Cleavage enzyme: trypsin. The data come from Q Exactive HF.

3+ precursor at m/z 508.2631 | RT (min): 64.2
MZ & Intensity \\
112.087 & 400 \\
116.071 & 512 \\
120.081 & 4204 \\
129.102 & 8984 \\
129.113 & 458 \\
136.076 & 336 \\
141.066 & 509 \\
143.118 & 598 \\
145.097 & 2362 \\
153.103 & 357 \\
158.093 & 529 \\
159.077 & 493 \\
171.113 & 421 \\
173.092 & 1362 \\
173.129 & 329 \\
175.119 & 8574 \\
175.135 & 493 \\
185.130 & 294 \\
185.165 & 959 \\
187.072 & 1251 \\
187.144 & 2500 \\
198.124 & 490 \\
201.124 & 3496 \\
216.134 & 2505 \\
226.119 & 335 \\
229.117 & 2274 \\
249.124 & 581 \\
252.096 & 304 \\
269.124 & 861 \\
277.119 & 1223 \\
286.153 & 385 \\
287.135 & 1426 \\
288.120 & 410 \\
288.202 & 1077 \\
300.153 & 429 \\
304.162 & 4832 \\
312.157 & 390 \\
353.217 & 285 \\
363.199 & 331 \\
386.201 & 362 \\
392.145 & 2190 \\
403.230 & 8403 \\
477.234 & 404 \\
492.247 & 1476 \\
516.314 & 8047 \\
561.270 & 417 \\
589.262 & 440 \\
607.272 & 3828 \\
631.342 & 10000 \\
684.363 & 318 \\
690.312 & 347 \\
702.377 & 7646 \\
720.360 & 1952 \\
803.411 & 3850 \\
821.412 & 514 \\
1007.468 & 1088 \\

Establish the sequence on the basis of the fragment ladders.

The precursor m/z of 508.2631 at charge 3+ translates to a neutral mass of 1521.767 Da.

We read the y series from the C-terminus, starting from water plus a proton (19.018):
y1 175.119: +156.101 = R
y2 304.162: +129.043 = E
y3 403.230: +99.068 = V
y4 516.314: +113.084 = L/I
y5 631.342: +115.028 = D
y6 702.377: +71.035 = A
How far from the last y ion to MH+? 820.40 = residues not identified by this step

Beginning at a proton (1.007), read the b ions from the N-terminus:
b2 216.134: +215.127 = a mass that would fit K + S
b3 363.199: +147.065 = F
b4 492.247: +129.048 = E
b5 607.272: +115.025 = D
b6 720.360: +113.088 = L/I
b7 821.412: +101.052 = T
b9 1007.468: +186.056 = a mass that would fit A + D, or E + G

Together the steps give [gap 215.127]FEDLTADLVER, with each open stretch written as its mass. I and L are not distinguished.

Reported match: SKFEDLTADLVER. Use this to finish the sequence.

215.127 Da is SK, whose residues add up to 215.127.
The whole peptide comes to 1521.767 Da, against 1521.767 measured.

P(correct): 98%
Fragment assignments: 175.12 y1+; 304.16 y2+; 403.23 y3+; 516.31 y4+; 631.34 y5+; 702.38 y6+; 216.13 b2+; 363.20 b3+; 492.25 b4+; 607.27 b5+; 720.36 b6+; 821.41 b7+; 1007.47 b9+; 158.09 y1-NH3+; 286.15 y2-H2O+; 287.14 y2-NH3+; 386.20 y3-NH3+; 684.36 y6-H2O+; 198.12 b2-H2O+; 589.26 b5-H2O+; 145.10 internal TA-CO; 159.08 internal AD-CO; 173.09 internal TA; 187.07 internal AD; 201.12 internal DL-CO; 229.12 internal DL; 249.12 internal FE-CO; 277.12 internal FE; 288.12 internal TAD; 300.15 internal ADL; 392.15 internal FED; 112.09 immonium R-NH3; 120.08 immonium F; 129.11 immonium R